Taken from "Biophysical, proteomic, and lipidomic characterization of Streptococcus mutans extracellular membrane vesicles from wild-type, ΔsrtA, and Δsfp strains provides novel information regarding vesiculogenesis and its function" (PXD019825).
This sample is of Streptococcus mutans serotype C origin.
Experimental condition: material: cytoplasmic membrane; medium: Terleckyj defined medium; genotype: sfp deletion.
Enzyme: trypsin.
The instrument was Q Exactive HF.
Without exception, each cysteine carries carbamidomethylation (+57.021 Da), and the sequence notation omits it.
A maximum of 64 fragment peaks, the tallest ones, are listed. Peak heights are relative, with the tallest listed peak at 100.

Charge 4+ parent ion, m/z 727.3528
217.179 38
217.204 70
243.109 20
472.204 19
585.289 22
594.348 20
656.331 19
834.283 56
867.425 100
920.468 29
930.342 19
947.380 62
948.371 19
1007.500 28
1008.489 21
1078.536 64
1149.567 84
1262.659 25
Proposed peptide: NQEMSDELILPSSAELAASSDSNIEKK (confidence 0.90)
Modified residues: none
Formula: C120H200N32O49S
Calculated mass: 2905.3863 Da
Mass error: -1.4 ppm
Bonds covered: 8 of 26
Source protein: Helix-turn-helix domain-containing protein (IGS65_007530, A0AAX1K288)
Organism: Streptococcus mutans
Neutral mass: 2905.382 Da
Interpreted peaks: y8 = 920.468; y9 = 1007.500; y10 = 1078.536; y11 = 1149.567; y12 = 1262.659; y17^2+ = 867.425; b2 = 243.109; b8 = 947.380; b8-NH3 = 930.342; int. PSSAE = 472.204; int. PSSAEL = 585.289